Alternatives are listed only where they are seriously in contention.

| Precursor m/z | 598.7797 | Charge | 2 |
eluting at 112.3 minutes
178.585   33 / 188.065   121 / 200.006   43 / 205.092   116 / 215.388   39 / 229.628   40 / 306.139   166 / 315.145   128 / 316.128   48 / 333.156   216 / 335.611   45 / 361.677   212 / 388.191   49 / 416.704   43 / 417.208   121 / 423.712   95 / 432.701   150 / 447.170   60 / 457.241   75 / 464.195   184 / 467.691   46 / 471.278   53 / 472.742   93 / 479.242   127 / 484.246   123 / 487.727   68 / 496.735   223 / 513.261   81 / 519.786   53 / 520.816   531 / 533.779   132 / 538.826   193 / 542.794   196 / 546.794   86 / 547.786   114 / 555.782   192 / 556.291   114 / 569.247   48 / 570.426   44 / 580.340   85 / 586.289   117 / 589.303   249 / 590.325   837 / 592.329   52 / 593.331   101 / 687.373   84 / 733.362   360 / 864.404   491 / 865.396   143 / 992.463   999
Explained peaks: y2+ +QW at 333.156; y3+ +M at 464.195; b5+ at 586.289; b6+ +F at 733.362; b7+ +M at 864.404; b7++ at 432.701; b8+ +Q at 992.463; b8++ at 496.735; y2-H2O+ at 315.145; y2-NH3+ at 316.128; y3-NH3+ at 447.170; b8-H2O++ at 487.727
Candidate peptides:
1. RAQETFMQW: fairly confident
Precursor mass error: +0.4 ppm | Matched intensity: 38% | Bonds covered: 4 of 8 | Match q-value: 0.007 | Species: Homo sapiens

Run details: The sample was sourced from Homo sapiens. The sample: material: peripheral blood mononuclear cells; clinical group: acute myeloid leukemia; extract: HLA-bound peptides (immunoprecipitation). Digestion: none; peptides measured without protease treatment. Ion dissociation was performed by CID.